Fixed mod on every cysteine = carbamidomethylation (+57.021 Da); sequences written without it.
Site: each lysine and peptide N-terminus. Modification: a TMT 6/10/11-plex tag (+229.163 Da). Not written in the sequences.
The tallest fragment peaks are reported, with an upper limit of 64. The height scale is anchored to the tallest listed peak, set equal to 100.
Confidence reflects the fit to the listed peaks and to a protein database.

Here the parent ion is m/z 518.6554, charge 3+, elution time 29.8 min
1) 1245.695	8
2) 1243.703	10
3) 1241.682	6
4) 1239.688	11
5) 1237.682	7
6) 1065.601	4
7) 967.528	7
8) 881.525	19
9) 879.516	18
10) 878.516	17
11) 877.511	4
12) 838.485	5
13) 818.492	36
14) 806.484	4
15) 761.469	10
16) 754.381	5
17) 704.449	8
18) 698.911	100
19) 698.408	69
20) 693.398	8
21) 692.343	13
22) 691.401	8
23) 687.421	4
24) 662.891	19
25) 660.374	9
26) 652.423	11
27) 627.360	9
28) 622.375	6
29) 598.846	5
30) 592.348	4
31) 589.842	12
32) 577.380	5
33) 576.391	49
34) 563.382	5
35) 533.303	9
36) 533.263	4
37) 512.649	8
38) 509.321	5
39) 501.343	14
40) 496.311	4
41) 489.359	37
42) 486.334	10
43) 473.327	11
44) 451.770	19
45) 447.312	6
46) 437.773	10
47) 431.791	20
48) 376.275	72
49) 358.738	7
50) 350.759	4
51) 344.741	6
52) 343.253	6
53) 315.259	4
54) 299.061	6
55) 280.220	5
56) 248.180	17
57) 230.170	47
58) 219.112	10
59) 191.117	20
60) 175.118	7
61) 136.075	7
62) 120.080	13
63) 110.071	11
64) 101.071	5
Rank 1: KEGEYIK, confident
PTMs: only the fixed ones
Chemical formula: C63[13C]12H123N12[15N]3O19
Intensity explained: 27%
Precursor neutral mass: 1552.944 Da
Ions assigned: 136.075: imm Y | 230.170: tag ion | 358.738: b2^2 | 376.275: y1 | 451.770: b4^2 | 489.359: y2 | 512.649: prec-18^3 | 533.303: b5^2 | 589.842: b6^2 | 652.423: y3 | 838.485: y5 | 967.528: y6 | 1065.601: b5

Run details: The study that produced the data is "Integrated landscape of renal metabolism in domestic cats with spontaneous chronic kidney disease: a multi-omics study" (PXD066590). The sample analysed here came from Felis catus. Protein cleavage by trypsin. Note that the instrument was Orbitrap Fusion Lumos.